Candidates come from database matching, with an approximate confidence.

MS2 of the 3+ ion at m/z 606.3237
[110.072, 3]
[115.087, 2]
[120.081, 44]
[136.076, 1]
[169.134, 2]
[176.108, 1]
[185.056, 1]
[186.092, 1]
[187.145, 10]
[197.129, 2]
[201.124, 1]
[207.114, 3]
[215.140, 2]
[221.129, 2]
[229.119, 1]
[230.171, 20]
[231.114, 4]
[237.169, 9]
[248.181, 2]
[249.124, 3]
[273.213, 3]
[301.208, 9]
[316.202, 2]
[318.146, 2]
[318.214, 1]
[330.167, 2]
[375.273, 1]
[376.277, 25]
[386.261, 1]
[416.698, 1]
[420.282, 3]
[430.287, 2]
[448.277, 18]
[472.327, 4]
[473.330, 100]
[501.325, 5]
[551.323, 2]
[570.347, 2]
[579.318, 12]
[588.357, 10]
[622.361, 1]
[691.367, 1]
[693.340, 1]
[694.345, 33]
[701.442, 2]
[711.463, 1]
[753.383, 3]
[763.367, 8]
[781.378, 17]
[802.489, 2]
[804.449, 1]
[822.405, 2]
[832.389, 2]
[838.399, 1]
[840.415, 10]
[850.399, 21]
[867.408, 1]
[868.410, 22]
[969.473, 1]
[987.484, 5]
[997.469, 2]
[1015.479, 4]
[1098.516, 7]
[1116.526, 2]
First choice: [TMT6plex]-AFMN[Deamidated]SSFTIDPK[TMT6plex], very strong
Elemental formula: C77[13C]8H131N15[15N]2O24S
Explained intensity: 89%
From protein: Junctional adhesion molecule A (F11r, O88792)
Protein positions: 182-193
Taxon: Mus musculus
Residues the ladder does not order: none
Peak identities:
120.081 imm(F)
187.145 internal TI-CO
197.129 internal TI-H2O
201.124 internal ID-CO
215.140 internal TI
221.129 internal FT-CO
229.119 internal ID
230.171 cleaved tag
231.114 internal FT-H2O
237.169 y2^2+
249.124 internal FT
273.213 a1
301.208 b1
330.167 internal TID
376.277 y1
420.282 a2
448.277 b2
473.330 y2
551.323 a3
570.347 y3-H2O
579.318 b3
588.357 y3
694.345 b4
701.442 y4
753.383 a5
763.367 b5-H2O
781.378 b5
802.489 y5
840.415 a6
850.399 b6-H2O
868.410 b6
987.484 a7
997.469 b7-H2O
1015.479 b7
1098.516 b8-H2O
1116.526 b8

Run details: Sample source (organism): Mus musculus. Conditions of this sample: strain: C57BL/6J; material: pancreatic islets.